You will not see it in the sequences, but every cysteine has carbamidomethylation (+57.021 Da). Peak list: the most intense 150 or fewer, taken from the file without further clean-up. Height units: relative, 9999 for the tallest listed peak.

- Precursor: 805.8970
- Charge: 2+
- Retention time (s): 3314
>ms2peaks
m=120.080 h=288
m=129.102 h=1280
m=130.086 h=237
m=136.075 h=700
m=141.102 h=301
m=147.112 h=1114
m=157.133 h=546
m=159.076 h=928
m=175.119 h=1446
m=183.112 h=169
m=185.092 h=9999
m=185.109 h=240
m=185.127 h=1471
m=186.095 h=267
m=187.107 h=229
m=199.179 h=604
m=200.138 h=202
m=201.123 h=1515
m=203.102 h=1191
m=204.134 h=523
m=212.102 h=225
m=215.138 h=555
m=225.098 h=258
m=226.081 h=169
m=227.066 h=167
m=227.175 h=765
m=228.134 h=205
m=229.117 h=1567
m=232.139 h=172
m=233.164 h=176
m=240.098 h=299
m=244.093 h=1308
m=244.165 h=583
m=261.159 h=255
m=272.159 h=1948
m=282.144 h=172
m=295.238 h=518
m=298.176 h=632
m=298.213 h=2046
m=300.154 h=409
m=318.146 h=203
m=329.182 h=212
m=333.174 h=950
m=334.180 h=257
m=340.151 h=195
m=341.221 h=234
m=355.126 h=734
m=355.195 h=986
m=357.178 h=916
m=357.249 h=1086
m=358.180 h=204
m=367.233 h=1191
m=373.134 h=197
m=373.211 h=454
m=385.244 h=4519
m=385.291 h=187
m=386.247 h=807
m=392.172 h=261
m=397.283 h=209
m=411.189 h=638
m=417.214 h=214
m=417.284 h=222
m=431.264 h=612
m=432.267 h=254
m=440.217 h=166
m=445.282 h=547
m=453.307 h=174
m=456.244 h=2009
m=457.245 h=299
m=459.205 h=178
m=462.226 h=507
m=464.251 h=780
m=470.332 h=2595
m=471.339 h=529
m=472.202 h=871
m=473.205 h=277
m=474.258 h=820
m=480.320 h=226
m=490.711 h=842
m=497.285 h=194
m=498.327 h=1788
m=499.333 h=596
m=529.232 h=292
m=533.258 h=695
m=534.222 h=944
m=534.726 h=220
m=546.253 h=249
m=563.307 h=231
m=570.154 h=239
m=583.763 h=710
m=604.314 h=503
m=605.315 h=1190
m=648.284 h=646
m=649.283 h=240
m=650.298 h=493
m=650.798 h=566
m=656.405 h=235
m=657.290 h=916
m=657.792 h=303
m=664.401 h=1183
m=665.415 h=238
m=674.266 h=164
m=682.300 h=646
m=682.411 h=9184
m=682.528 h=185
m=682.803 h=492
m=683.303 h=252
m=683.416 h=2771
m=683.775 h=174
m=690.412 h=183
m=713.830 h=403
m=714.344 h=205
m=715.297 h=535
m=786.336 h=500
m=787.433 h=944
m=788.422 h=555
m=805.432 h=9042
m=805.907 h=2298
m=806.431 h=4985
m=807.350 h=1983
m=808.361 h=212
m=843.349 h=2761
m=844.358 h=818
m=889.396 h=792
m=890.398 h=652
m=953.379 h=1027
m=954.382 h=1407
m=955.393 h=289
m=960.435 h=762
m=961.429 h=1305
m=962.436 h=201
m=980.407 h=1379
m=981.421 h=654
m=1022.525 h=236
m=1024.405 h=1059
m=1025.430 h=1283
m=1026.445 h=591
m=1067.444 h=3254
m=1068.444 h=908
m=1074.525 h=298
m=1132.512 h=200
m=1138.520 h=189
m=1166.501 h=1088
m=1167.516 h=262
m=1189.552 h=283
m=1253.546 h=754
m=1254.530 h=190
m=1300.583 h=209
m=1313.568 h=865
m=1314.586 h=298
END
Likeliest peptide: ALIFVSHGAGEHCGR (99%)
Mods: only the fixed ones; Precursor mass error: +0.7 ppm; Explained intensity: 18%; Protein match: Monoglyceride lipase (Mgll, O35678); Position in protein: 43-57; Organism: Mus musculus; Residues whose order the peaks leave open: A1-L2, G10-E11
Fragment annotation: 120.080 -> Imm-F, 157.133 -> a2, 175.119 -> y1, 185.127 -> b2, 232.139 -> y2, 298.213 -> b3, 392.172 -> y3, 417.284 -> a4, 445.282 -> b4, 490.711 -> y9++, 529.232 -> y4, 534.222 -> y10++, 534.726 -> y10++ isotope, 583.763 -> y11++, 648.284 -> y12-H2O++, 657.290 -> y12++, 657.792 -> y12++ isotope, 713.830 -> y13++, 715.297 -> y6, 786.336 -> y7, 843.349 -> y8, 844.358 -> y8 isotope, 980.407 -> y9, 1067.444 -> y10, 1068.444 -> y10 isotope, 1166.501 -> y11, 1313.568 -> y12
Probable co-eluting peptide: VEQDLAM(+15.99)GTDAEGEK, 2+, precursor 804.86. Ions: 147.112 -> y1, 229.117 -> b2, 333.174 -> y3, 357.178 -> b3, 472.202 -> b4, 533.258 -> y5, 961.429 -> b9

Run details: The sample comes from Mus musculus. Sample conditions: genotype: wild type. Proteolysis was carried out with trypsin. Note that the data were acquired on Q Exactive Plus with HCD fragmentation.